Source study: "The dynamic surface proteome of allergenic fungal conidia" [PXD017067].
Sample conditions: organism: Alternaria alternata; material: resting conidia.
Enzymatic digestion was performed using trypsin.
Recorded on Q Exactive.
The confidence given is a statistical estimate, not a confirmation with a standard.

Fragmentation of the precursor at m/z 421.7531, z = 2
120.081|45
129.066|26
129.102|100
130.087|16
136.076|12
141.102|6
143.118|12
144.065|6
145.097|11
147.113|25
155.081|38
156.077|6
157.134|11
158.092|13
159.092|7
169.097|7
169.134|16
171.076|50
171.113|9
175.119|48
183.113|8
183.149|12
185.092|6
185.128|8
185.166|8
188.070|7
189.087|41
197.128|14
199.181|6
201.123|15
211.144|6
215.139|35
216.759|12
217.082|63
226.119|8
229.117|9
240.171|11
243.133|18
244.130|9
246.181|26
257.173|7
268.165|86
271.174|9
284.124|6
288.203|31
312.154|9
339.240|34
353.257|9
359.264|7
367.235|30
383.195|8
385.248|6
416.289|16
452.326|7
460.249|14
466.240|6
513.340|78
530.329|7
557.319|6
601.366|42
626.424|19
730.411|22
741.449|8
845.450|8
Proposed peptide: TDLPGLVK
Match confidence: firm
Alternatives: -
PTMs: none | Theoretical neutral mass: 841.4909 Da | Precursor error: +0.9 ppm | Backbone bonds with an ion: 7 of 7 | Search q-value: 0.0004 | Source protein: Dihydroxyacetone kinase (AA0117_g7333, A0A177DFA9) | Location: 231-238 | Specificity: one end was not made by the enzyme
Labelled peaks:
129.10 → y1-18
130.09 → y1-17
147.11 → y1
189.09 → a2
217.08 → b2
246.18 → y2
257.17 → y5(2+)
268.17 → int LPG
312.15 → b3-18
359.26 → y3
367.24 → int PGLV
383.20 → int DLPG
416.29 → y4
513.34 → y5
626.42 → y6
741.45 → y7